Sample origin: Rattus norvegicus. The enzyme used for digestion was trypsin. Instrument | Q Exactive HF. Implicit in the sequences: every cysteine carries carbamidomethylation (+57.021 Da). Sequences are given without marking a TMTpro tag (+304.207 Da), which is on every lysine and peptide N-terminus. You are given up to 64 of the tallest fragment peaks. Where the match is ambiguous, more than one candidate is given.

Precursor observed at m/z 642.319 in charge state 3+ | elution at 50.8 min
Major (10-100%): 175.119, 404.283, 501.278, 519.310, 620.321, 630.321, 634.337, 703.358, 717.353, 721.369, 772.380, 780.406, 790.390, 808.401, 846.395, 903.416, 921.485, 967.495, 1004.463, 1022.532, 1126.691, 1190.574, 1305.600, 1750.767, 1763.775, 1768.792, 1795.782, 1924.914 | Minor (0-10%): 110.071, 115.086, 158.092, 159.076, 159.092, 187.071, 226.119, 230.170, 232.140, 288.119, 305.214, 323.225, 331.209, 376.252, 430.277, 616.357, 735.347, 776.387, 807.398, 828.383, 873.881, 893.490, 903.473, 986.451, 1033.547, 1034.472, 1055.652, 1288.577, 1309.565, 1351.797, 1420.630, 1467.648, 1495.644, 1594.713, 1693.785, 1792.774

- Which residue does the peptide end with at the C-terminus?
  Arginine [R].

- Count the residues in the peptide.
  Number of residues: 15.

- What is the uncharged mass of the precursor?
  1923.935 Da, from (m/z − 1.00728) × 3.

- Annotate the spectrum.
    175.119 y1 +R
  501.278 y4 +PQT
  630.321 y5 +E
  717.353 y6 +S
  846.395 y7 +E
  903.416 y8 +G
  1004.463 y9 +T
  404.283 b1 +V
  519.310 b2 +D
  634.337 b3 +N(+0.98)
  721.369 b4 +S
  808.401 b5 +S
  921.485 b6 +L
  1022.532 b7 +T
  158.092 y1-NH3
  828.383 y7-H2O
  986.451 y9-H2O
  703.358 b4-H2O
  790.390 b5-H2O
  903.473 b6-H2O
  780.406 a5
  893.490 a6
  159.076 TG internal
  187.071 GE internal
  226.119 PQ internal
  288.119 TGE internal
  305.214 tag ion

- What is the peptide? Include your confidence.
  VDN(+0.98)SSLTGESEPQTR [99%]

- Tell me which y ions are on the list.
  y1, y4, y5, y6, y7, y8 and y9.

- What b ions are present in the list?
  b1, b2, b3, b4, b5, b6 and b7.

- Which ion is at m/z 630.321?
  That's y5 at m/z 630.321, in other words the last 5 residues (EPQTR), charge 1+.

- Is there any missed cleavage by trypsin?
  No missed cleavages.